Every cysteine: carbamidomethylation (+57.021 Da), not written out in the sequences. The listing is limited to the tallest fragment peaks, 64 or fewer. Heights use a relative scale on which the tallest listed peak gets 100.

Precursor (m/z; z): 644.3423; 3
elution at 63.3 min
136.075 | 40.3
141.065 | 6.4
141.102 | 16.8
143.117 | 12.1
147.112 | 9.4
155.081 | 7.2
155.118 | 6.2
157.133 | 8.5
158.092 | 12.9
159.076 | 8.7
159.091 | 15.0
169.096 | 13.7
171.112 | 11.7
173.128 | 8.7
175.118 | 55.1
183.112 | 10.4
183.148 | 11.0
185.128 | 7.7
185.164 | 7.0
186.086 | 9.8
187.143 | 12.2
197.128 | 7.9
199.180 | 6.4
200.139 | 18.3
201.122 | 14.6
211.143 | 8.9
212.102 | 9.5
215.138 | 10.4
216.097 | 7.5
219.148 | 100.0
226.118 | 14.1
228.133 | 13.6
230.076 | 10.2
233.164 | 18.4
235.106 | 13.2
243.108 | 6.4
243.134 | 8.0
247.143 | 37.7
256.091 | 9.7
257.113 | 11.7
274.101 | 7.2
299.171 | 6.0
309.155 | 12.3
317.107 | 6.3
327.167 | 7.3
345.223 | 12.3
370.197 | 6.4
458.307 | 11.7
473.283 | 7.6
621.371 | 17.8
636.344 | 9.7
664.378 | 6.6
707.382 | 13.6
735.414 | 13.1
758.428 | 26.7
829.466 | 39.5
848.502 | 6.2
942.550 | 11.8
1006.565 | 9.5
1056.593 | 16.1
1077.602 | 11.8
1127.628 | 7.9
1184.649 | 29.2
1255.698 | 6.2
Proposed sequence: VFLGGDSAGANIAHYLGIR
ID confidence: 99%
Mass error: -0.5 ppm
Matched intensity: 62%
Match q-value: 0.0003
Precursor neutral mass: 1930.005 Da
What each peak is:
136.075,imm Y
141.065,int SA-H2O
143.117,int LG-CO
157.133,int IA-CO
158.092,y1-NH3+
159.076,int SA
171.112,int LG
175.118,y1+
185.128,int IA
186.086,int AN
200.139,int NI-CO
216.097,int SAG
219.148,a2+
228.133,int NI
230.076,int GGD
243.108,int GAN
247.143,b2+
256.091,int DSA-H2O
274.101,int DSA
299.171,int ANI
317.107,int GGDS
345.223,y3+
458.307,y4+
621.371,y5+
758.428,y6+
829.466,y7+
942.550,y8+
1056.593,y9+
1127.628,y10+
1184.649,y11+

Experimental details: Enzyme used for proteolysis: trypsin. For these spectra the fragmentation method was HCD.